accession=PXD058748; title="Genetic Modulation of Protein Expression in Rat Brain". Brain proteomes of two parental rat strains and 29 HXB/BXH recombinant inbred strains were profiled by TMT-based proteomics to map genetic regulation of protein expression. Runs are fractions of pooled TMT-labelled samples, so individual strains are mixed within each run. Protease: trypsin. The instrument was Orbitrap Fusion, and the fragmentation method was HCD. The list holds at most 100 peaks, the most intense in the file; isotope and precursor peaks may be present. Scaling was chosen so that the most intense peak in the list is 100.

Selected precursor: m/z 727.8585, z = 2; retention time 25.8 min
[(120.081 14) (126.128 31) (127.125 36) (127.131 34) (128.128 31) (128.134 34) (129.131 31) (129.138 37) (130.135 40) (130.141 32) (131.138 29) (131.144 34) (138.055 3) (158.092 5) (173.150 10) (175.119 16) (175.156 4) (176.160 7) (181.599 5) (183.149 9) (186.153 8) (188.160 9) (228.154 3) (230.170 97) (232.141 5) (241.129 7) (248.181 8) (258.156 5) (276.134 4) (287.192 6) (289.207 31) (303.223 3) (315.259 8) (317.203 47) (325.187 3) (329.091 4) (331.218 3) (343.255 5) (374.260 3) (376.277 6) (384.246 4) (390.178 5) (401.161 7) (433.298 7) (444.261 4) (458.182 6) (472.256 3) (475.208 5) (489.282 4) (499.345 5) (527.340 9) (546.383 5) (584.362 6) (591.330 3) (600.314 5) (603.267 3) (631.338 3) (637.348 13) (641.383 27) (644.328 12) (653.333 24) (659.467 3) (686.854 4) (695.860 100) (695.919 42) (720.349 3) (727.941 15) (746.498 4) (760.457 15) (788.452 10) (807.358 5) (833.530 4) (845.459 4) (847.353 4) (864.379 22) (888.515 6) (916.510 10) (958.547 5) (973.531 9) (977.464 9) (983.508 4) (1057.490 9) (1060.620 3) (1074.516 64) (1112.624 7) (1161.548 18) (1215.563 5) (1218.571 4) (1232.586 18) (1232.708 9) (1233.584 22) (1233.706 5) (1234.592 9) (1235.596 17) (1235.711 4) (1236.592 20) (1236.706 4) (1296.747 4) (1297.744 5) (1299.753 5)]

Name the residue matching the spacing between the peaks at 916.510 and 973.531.
Here the gap is 57.021, a match for glycine (G) with its residue mass of 57.021.

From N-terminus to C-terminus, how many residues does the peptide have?
11 residues long.

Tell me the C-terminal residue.
Arginine, R.

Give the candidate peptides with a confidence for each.
[TMT6plex]-SPLGGFQGC[Carbamidomethyl]M[Oxidation]R
Assignment confidence: near certain

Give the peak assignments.
695.86	p-CH4SO++
230.17	intact tag
1074.52	y10-CH4SO
317.20	b1
130.14	reporter ion
129.14	reporter ion
127.13	reporter ion
127.13	reporter ion
128.13	reporter ion
131.14	reporter ion
130.14	reporter ion
289.21	a1
129.13	reporter ion
126.13	reporter ion
128.13	reporter ion
131.14	reporter ion
641.38	b5
864.38	y8-CH4SO
175.12	y1
760.46	a6
120.08	F immonium
916.51	b7
788.45	b6
977.46	y9-CH4SO
973.53	b8
527.34	b3
584.36	b4
888.52	a7
258.16	y2-CH4SO
158.09	y1-NH3
499.35	a3
807.36	y7-CH4SO
475.21	y4-CH4SO
603.27	y5-CH4SO